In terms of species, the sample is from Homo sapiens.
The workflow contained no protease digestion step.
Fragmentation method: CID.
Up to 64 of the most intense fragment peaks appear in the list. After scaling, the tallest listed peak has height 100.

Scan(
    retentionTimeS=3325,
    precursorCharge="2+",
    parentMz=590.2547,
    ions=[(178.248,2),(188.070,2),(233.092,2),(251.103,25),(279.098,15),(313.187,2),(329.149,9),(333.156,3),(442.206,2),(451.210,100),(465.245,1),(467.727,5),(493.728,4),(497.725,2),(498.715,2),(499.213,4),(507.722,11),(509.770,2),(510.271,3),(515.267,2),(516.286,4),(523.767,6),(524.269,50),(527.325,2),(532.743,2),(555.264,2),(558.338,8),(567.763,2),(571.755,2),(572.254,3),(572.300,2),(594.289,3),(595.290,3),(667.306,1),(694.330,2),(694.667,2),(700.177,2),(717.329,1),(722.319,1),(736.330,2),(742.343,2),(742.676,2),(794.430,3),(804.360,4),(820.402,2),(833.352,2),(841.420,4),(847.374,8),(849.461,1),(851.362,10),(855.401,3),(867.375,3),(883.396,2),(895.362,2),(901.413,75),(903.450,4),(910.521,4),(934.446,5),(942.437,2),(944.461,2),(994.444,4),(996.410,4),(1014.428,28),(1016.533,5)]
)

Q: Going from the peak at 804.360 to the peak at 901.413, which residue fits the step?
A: The gap is 97.053, which matches proline (P), residue mass 97.053.

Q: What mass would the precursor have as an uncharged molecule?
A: In daltons, 1178.495, from (m/z − 1.00728) × 2.

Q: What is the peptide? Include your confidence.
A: DYPSKMEYF
Probability: 99%
Could also be: nothing close

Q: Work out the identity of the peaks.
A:
m/z 451.210: y7^2+
m/z 901.413: y7
m/z 1014.428: b8
m/z 251.103: a2
m/z 279.098: b2
m/z 851.362: b7
m/z 329.149: y2
m/z 996.410: b8-18
m/z 804.360: y6
m/z 883.396: y7-18
m/z 736.330: int. PSKMEY
m/z 442.206: y7-18^2+
m/z 833.352: b7-18
m/z 532.743: y8^2+
m/z 498.715: b8-18^2+
m/z 313.187: int. PSK
m/z 722.319: b6
m/z 717.329: y5

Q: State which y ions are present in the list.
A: y2, y5, y6, y7 and y8.

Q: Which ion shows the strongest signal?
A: The ion y7^2+ accounts for m/z 451.210: the last 7 residues (PSKMEYF), charge 2+.